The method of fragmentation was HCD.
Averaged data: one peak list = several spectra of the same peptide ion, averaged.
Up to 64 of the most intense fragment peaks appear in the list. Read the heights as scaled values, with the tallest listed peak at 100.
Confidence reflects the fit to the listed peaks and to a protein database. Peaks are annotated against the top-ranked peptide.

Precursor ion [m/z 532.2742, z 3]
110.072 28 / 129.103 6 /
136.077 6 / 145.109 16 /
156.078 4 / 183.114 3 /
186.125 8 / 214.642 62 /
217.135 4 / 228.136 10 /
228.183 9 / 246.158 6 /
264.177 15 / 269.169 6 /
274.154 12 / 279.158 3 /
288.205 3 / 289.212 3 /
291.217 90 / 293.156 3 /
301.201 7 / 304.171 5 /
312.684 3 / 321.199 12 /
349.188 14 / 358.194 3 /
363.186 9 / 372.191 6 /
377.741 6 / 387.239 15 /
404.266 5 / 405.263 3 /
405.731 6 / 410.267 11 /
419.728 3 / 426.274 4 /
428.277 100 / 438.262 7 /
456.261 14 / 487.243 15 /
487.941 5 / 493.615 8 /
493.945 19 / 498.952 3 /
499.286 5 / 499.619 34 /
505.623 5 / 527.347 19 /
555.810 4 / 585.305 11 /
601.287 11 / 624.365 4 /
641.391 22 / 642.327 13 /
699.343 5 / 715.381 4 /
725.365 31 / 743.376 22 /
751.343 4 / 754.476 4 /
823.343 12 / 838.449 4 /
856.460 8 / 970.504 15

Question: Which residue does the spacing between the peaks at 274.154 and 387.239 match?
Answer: The gap comes to 113.085. The residue that fits is leucine or isoleucine (L/I), residue mass 113.084.

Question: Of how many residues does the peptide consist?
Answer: A total of 11 residues.

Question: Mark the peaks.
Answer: 110.072 [Imm-H]; 145.109 [intact tag]; 214.642 [y2(2+)]; 228.136 [internal LN]; 246.158 [a1]; 264.177 [y3(2+)]; 274.154 [b1]; 291.217 [y1]; 312.684 [y4-NH3(2+)]; 321.199 [y4(2+)]; 377.741 [y5(2+)]; 387.239 [b2]; 410.267 [y2-H2O]; 428.277 [y2]; 456.261 [b3-H3PO4]; 499.619 [p-H3PO4(3+)]; 527.347 [y3]; 555.810 [y9-H3PO4(2+)]; 585.305 [b4-H3PO4]; 624.365 [y4-NH3]; 641.391 [y4]; 642.327 [b5-H3PO4]; 743.376 [b6-H3PO4]; 754.476 [y5]; 823.343 [b6-H2O]; 856.460 [b7-H3PO4]; 970.504 [b8-H3PO4]

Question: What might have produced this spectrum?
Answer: (itraq4)-ELS(ph)EGTLNVHK(itraq4) (very strong, 99%)

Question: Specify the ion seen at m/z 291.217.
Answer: m/z 291.217 represents y1, namely the last residue (K), charge 1+.

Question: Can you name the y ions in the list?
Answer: y1, y2, y3, y4 and y5.

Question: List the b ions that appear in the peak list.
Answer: b1 and b2.